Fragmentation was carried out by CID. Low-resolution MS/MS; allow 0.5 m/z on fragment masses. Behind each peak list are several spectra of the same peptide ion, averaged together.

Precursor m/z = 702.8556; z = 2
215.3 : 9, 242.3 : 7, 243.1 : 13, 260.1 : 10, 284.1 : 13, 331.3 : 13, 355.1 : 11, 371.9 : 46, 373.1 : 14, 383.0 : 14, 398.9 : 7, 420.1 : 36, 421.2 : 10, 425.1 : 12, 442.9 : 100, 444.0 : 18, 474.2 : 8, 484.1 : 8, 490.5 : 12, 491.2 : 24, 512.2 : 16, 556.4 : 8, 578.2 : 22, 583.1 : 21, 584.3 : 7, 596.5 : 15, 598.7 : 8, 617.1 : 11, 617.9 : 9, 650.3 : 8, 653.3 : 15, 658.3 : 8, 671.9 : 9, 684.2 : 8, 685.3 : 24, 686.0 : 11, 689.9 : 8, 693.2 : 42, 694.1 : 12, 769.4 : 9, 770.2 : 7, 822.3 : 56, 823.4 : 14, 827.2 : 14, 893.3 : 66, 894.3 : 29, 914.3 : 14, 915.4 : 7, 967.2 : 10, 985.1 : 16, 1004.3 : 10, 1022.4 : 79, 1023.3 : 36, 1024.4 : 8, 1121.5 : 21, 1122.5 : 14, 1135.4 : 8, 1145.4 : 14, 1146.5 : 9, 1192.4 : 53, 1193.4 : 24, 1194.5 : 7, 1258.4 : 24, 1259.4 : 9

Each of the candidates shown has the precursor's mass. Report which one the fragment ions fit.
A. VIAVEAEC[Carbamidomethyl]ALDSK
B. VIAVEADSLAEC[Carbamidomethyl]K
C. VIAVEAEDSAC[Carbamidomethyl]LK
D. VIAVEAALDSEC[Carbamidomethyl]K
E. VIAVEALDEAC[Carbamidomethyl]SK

Chosen: C (VIAVEAEDSAC[Carbamidomethyl]LK). Match counts for b and y ions: 13 for A, 12 for B, 21 for C, 12 for D and 13 for E.

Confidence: very strong
Assignments:
1022.4,y9
893.3,y8
822.3,y7
1192.4,y11
693.2,y6
420.1,y3
1023.3,y9 M+1
894.3,y8 M+1
491.2,y4
1193.4,y11 M+1
1258.4,b12
578.2,y5
583.1,b6
1121.5,y10
512.2,b5
653.3,y12^2
1145.4,b11
914.3,b9
1122.5,y10 M+1
827.2,b8
823.4,y7 M+1
243.1,y2-17
284.1,b3
694.1,y6 M+1
355.1,a4
1004.3,y9-18
260.1,y2
421.2,y3 M+1
1146.5,b11 M+1
1259.4,b12 M+1
474.2,y4-17
915.4,b9 M+1